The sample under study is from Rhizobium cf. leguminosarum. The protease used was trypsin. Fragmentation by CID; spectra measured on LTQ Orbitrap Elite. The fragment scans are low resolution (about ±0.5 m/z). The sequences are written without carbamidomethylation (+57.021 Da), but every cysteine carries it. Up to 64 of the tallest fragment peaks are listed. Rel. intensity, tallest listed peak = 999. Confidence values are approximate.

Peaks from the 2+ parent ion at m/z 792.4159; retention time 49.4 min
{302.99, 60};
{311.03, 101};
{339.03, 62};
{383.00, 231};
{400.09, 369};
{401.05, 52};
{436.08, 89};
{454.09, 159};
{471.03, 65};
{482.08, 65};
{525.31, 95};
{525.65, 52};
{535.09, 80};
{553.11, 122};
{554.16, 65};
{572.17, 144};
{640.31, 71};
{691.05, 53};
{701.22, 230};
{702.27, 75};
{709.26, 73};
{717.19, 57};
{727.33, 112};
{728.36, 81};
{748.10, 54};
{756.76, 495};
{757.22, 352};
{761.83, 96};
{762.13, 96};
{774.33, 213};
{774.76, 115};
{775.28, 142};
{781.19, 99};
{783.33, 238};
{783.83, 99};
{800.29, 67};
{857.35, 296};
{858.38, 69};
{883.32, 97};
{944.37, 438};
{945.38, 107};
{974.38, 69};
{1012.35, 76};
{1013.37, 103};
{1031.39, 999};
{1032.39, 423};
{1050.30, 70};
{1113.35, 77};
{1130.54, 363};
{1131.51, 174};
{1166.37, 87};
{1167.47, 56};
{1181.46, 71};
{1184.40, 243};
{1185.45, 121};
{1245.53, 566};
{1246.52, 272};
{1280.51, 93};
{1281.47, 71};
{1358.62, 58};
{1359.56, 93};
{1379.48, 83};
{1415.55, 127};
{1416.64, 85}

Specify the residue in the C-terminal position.
K (lysine).

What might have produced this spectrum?
APGIDVSSGVETAPGVK, confident

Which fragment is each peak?
302.99,y3+
311.03,a4+
339.03,b4+
383.00,y4-NH3+
400.09,y4+
401.05,y4+ iso1
436.08,b5-H2O+
454.09,b5+
471.03,y5+
535.09,b6-H2O+
553.11,b6+
572.17,y6+
640.31,b7+
701.22,y7+
702.27,y7+ iso1
709.26,b8-H2O+
727.33,b8+
756.76,y16++
800.29,y8+
857.35,y9+
858.38,y9+ iso1
883.32,b10+
944.37,y10+
945.38,y10+ iso1
1012.35,b11+
1013.37,y11-H2O+
1031.39,y11+
1032.39,y11+ iso1
1130.54,y12+
1131.51,y12+ iso1
1166.37,b13-H2O+
1167.47,b13-H2O+ iso1
1184.40,b13+
1185.45,b13+ iso1
1245.53,y13+
1246.52,y13+ iso1
1281.47,b14+
1358.62,y14+
1415.55,y15+
1416.64,y15+ iso1

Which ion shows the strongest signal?
That peak, m/z 1031.39, is y11+: the last 11 residues (SSGVETAPGVK), charge 1+.